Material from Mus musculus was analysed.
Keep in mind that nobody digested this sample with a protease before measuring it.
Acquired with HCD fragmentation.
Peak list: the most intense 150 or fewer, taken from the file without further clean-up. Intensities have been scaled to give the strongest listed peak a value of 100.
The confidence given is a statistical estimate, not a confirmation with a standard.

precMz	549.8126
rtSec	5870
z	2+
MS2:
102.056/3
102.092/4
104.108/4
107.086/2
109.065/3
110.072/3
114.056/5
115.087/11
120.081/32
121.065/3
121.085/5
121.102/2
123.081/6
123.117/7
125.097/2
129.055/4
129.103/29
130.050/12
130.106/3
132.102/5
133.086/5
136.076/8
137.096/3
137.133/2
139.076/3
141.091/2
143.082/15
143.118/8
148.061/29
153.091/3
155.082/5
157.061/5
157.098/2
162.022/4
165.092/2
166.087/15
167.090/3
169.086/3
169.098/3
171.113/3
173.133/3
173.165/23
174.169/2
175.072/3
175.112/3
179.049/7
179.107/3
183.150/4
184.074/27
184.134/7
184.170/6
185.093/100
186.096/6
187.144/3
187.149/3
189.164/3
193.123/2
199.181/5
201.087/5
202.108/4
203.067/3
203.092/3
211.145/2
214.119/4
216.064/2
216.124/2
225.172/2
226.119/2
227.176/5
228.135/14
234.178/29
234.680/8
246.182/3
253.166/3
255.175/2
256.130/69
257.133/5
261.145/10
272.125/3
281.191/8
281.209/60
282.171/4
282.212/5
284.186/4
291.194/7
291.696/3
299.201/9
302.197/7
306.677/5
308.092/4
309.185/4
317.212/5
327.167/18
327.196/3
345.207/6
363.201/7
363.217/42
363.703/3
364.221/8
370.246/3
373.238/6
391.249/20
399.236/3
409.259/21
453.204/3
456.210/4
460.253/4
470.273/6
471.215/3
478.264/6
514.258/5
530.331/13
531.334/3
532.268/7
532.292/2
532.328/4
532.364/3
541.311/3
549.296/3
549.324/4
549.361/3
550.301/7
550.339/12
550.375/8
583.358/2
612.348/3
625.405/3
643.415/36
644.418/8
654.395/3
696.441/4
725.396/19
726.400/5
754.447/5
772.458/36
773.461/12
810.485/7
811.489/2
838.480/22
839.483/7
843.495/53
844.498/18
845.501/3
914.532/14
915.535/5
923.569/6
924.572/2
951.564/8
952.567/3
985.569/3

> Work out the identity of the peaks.
185.093 [b2], 256.130 [b3], 843.495 [y7], 643.415 [y5], 772.458 [y6], 148.061 [y1], 838.480 [b8], 725.396 [b7], 327.167 [b4], 844.498 [y7 isotope], 143.082 [internal AA], 914.532 [y8], 228.135 [a3], 530.331 [y4], 130.050 [y1-H2O], 773.461 [y6 isotope], 115.087 [internal AA-CO], 261.145 [y2], 951.564 [b9], 644.418 [y5 isotope], 839.483 [b8 isotope], 363.201 [b7^2+], 810.485 [a8], 923.569 [a9], 186.096 [b2 isotope], 470.273 [internal AELR], 227.176 [internal LL], 257.133 [b3 isotope], 201.087 [internal AE], 915.535 [y8 isotope], 199.181 [internal LL-CO], 114.056 [b1], 726.400 [b7 isotope], 754.447 [y6-H2O], 214.119 [internal AAA], 456.210 [b5], 102.056 [immonium E], 531.334 [y4 isotope], 952.567 [b9 isotope], 272.125 [internal AAE], 985.569 [y9], 363.703 [b7^2+ isotope], 625.405 [y5-H2O], 399.236 [internal ELR], 845.501 [y7 2nd isotope], 924.572 [a9 isotope], 157.098 [a2], 811.489 [a8 isotope]

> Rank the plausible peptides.
[Acetyl]-AAAAELRLLE
Chance of being right: 0.99

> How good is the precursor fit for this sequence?
The m/z calculates to 549.8113, so the error is +2.3 ppm.

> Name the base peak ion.
m/z 185.093 is labelled b2, which refers to the first 2 residues (AA), charge 1+.